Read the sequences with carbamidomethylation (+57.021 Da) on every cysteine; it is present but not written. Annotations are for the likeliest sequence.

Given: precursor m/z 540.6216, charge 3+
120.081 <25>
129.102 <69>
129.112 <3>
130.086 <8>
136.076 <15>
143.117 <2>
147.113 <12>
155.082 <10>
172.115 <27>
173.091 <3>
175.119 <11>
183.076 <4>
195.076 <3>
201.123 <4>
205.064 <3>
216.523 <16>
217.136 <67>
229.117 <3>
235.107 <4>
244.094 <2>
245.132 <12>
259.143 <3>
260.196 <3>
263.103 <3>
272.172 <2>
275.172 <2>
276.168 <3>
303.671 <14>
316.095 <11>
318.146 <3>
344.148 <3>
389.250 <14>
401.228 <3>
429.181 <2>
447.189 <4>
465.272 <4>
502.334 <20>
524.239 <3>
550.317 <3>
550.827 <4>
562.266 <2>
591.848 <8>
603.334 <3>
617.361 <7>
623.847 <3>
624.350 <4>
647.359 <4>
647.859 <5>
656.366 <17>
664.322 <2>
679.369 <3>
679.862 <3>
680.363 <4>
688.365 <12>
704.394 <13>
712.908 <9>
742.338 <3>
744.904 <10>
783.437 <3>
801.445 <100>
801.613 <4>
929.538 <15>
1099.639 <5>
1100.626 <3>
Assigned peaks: 175.119 is y1 +R | 276.168 is y2 +T | 389.250 is y3 +L | 502.334 is y4 +I | 617.361 is y5 +D | 704.394 is y6 +S | 801.445 is y7 +P | 401.228 is y7++ | 929.538 is y8 +K | 465.272 is y8++ | 1099.639 is y10 +GL | 623.847 is y11++ +M[Oxidation] | 688.365 is y12++ +E | 744.904 is y13++ +L | 245.132 is b2 +ML | 259.143 is y2-NH3 | 783.437 is y7-H2O | 591.848 is y11-CH4SO++ | 656.366 is y12-CH4SO++ | 679.369 is y12-H2O++ | 679.862 is y12-NH3++ | 712.908 is y13-CH4SO++ | 217.136 is a2 | 201.123 is int DI-CO | 205.064 is int M[Oxidation]G | 229.117 is int DI | 318.146 is int M[Oxidation]GL | 447.189 is int LEM[Oxidation]G | 129.112 is R immonium | 624.350 is y11++ iso1 | 680.363 is y12-NH3++ iso1
Interpretation: MLEM[Oxidation]GLKPSDILTR
Estimated confidence: 99%
Molecular formula: C69H122N18O22S2 | Theoretical neutral mass: 1618.8423 Da | Precursor error: +0.4 ppm | Intensity explained: 58% | Precursor neutral mass: 1618.843 Da

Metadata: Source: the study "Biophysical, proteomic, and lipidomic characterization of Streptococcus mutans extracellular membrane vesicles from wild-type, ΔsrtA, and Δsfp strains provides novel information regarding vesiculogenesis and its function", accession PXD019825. The sample was prepared from Streptococcus mutans serotype C. The sample: material: cytoplasmic membrane; medium: Terleckyj defined medium; genotype: wild type. The proteins were cleaved with trypsin. Note that the instrument was Q Exactive HF.